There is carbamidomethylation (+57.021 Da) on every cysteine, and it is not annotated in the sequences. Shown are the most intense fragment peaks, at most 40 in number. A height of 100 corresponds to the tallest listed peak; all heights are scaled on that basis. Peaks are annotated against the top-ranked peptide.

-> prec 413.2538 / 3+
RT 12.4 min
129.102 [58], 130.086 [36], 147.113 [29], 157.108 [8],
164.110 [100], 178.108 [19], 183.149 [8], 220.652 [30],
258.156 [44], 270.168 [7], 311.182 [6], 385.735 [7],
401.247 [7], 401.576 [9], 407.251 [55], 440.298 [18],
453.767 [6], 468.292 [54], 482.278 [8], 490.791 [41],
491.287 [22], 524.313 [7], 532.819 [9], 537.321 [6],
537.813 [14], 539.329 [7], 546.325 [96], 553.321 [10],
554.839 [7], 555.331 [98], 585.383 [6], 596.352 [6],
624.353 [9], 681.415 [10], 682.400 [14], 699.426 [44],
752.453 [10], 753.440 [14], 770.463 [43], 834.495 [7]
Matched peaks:
y1 +K 147.113
y5 585.383
y7 +GG 699.426
y8 +A 770.463
y8 2+ 385.735
b2 +RT 258.156
b3 2+ +P 178.108
b4 +I 468.292
b5 +A 539.329
b5 2+ 270.168
b6 +G 596.352
b9 2+ +GPR 453.767
b10 2+ +G 482.278
b11 2+ +K 546.325
y1-H2O 129.102
y1-NH3 130.086
y7-NH3 682.400
y8-NH3 753.440
y11-NH3 2+ 532.819
b11-H2O 2+ 537.321
b11-NH3 2+ 537.813
a4 440.298
precursor-H2O 3+ 407.251
int. GPR 311.182
Peptide: RTPIAGGPRGKK, probability 99%
Modified residues: none
Calculated mass: 1236.7415 Da
Order not shown by the fragments: R1-T2, P8-R9

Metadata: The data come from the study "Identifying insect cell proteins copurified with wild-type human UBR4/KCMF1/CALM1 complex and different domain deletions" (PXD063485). Sample origin: Trichoplusia ni. Sample details: strain: High Five cells; material: purified recombinant human UBR4/KCMF1/CALM1 complex with copurified insect proteins; extract: HisTrap affinity and size-exclusion purification. Cleavage enzyme: trypsin. Acquired on Orbitrap Exploris 480 with HCD.